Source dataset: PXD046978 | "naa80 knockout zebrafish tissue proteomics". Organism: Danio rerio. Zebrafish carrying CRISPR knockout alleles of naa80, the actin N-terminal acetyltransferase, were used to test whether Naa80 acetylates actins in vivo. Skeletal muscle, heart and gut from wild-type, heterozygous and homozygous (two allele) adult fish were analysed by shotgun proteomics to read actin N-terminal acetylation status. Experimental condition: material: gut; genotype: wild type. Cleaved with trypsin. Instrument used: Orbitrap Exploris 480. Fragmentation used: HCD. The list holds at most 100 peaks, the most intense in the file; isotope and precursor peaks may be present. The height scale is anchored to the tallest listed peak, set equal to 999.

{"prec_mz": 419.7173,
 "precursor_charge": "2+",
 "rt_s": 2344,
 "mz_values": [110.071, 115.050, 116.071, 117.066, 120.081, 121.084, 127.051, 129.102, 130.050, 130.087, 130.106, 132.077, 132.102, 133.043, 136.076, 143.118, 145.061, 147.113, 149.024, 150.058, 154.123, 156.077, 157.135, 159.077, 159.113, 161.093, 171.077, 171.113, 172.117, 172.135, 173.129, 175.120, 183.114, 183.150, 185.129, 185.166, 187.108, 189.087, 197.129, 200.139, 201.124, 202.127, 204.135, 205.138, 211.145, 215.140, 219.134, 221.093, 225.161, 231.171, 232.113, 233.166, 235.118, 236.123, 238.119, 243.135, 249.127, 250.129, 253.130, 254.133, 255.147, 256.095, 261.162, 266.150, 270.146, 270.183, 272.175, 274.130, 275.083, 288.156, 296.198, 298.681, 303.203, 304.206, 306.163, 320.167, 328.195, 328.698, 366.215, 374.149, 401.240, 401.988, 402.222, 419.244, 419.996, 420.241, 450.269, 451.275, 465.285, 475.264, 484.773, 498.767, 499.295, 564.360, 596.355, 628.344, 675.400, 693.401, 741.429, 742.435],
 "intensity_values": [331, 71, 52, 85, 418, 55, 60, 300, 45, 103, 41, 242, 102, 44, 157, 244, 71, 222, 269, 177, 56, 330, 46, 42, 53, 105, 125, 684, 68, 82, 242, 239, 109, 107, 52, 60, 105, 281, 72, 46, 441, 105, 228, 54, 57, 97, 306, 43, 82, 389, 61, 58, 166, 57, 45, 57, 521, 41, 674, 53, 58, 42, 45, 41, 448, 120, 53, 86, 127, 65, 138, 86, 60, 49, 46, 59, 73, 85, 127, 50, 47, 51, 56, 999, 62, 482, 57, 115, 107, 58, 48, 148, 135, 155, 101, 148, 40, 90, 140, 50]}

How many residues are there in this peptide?
Residues: 7.

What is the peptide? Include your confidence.
NC[Carbamidomethyl]VVLPH, 98%

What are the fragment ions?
{"253.130": "y2", "110.071": "imm. H", "156.077": "y1", "235.118": "y2-H2O", "564.360": "y5", "275.083": "b2", "366.215": "y3", "465.285": "y4", "236.123": "y2-H2O isotope", "254.133": "y2 isotope", "374.149": "b3", "133.043": "imm. C(cam)"}

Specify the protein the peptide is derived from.
Glyoxylate reductase/hydroxypyruvate reductase (grhpra, Q504F9), residues 286 to 292.

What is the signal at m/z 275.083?
The ion b2 gives the peak at m/z 275.083; it corresponds to the first 2 residues (NC), charge 1+.

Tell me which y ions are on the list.
y1, y2, y3, y4 and y5.